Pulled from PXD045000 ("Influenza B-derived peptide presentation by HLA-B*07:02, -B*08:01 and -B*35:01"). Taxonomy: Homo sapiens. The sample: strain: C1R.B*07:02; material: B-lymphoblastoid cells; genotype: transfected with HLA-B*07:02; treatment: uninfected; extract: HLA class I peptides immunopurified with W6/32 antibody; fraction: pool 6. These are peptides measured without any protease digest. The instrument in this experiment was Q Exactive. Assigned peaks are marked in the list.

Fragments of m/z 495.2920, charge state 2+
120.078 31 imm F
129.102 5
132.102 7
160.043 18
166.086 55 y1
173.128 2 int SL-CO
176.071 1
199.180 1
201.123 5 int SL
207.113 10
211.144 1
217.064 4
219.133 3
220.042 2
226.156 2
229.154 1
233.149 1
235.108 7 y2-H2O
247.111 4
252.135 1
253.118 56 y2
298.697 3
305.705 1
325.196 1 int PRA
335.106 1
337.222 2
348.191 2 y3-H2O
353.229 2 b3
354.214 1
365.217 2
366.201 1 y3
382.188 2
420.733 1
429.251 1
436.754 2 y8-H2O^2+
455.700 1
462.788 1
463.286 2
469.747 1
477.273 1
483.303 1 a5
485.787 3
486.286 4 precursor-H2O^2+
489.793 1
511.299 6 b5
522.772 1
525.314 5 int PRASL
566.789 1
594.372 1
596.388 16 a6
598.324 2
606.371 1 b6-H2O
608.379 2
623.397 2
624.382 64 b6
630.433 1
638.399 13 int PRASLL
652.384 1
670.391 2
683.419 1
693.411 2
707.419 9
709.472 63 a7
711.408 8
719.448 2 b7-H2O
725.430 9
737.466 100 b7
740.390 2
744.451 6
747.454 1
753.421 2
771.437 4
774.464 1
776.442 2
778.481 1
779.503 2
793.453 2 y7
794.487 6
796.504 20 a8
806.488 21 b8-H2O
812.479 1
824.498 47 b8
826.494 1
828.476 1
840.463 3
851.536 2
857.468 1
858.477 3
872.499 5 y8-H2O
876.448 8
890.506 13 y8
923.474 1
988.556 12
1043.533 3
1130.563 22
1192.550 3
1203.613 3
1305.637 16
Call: VPRASLLSF
Chance of being right: 99%
Calculated mass: 988.5706 Da
Error: -1.1 ppm
Cleavages seen: 7 of 8
Protein: PAX3- and PAX7-binding protein 1 (PAXBP1, Q9Y5B6)
Protein's organism: Homo sapiens
Observed mass: 988.569 Da